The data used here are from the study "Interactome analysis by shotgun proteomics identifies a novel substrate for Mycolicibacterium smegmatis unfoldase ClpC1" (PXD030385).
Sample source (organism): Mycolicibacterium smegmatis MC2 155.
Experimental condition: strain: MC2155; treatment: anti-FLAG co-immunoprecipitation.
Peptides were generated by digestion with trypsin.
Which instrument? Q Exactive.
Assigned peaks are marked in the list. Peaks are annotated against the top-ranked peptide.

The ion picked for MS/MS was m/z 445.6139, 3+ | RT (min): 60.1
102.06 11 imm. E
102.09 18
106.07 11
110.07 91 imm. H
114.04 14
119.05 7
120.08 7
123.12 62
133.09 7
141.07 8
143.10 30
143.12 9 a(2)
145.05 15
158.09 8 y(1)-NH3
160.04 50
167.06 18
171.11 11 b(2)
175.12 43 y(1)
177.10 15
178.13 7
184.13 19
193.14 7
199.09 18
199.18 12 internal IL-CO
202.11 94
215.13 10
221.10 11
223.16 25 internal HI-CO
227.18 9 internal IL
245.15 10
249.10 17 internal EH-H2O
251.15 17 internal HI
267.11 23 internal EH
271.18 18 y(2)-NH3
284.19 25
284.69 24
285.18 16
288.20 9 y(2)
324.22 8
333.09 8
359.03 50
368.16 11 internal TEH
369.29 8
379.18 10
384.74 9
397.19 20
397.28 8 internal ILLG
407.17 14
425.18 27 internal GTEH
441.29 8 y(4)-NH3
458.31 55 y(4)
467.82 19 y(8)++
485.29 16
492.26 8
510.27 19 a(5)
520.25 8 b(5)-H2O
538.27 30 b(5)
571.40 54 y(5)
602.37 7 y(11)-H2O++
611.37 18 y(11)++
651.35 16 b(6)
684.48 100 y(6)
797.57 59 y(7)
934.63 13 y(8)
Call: IGTEHILLGLIR - 99%
Mods: none; Molecular formula: C61H107N17O16; Calculated monoisotopic mass: 1333.8082 Da; Precursor error: +8.8 ppm; Share of listed intensity explained: 54%; Protein: ATP-dependent Clp protease ATP-binding subunit ClpC1 (clpC1, A0R574); Residues: 103-114; Taxon: Mycolicibacterium smegmatis; Neutral mass: 1333.820 Da; Peptide ends: one end was not made by the enzyme; Stretches of unproven order: T3-E4, G9-L10